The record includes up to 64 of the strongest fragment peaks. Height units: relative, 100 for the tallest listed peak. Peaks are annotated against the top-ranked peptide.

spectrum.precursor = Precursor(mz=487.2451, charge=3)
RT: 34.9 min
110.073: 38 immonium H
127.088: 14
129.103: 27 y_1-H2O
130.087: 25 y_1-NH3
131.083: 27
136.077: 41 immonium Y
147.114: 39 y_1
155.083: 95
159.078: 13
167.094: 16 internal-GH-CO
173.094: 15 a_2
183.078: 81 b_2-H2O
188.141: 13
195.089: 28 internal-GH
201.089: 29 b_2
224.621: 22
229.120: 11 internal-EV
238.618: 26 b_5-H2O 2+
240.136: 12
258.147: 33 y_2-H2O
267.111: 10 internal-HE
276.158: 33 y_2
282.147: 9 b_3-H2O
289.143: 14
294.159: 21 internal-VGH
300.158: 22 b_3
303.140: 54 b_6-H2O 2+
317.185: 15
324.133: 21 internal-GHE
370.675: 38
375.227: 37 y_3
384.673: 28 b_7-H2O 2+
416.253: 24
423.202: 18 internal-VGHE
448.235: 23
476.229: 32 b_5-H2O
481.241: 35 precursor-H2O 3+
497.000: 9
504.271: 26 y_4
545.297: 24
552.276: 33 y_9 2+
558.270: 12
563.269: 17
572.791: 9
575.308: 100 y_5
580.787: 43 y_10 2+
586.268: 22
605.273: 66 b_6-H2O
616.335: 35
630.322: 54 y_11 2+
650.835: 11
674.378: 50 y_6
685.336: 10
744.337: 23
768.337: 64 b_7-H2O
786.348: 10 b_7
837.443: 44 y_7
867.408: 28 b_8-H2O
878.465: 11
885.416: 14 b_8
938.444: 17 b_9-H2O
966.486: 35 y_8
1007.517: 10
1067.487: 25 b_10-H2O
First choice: [+42.0106]-SAVGHEYVAEVEK
Match confidence: 0.99
Formula: C64H98N16O23; Theoretical neutral mass: 1458.6991 Da; Precursor error: +9.8 ppm; Matched intensity: 73%; Protein: Hematopoietic lineage cell-specific protein (HCLS1, P14317); Protein positions: 97-109; Taxon: Homo sapiens; Stretches of unproven order: S1-A2

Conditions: Biological source: Homo sapiens. Proteolysis was carried out with trypsin. Note that fragmentation was by HCD.